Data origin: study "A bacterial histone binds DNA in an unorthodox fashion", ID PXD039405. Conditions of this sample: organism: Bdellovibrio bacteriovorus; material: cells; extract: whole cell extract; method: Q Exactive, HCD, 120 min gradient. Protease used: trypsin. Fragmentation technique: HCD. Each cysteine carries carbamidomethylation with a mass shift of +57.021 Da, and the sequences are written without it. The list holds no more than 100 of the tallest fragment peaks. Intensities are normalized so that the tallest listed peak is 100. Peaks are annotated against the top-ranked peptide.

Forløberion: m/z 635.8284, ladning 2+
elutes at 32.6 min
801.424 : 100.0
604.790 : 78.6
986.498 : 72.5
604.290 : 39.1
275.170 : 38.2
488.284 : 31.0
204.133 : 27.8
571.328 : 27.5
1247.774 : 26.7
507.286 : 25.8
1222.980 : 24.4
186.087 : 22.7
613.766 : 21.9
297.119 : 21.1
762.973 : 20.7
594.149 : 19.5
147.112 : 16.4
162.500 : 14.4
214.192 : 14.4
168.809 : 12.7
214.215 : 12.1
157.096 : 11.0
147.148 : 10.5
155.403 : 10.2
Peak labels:
ion	m/z
y(1)	147.112
b(2)	157.096
int. GQ	186.087
y(2)	204.133
y(3)	275.170
y(6)	488.284
y(9)	801.424
y(11)	986.498
Putative peptide: VGQGQANQGGVAGK
Confidence: 99%
Mods: none | Chemical formula: C51H87N19O19 | Precursor error: -0.2 ppm | Intensity explained: 46% | Backbone bonds with an ion: 7 of 13 | Taxon: Bdellovibrio bacteriovorus | Measured neutral mass: 1269.642 Da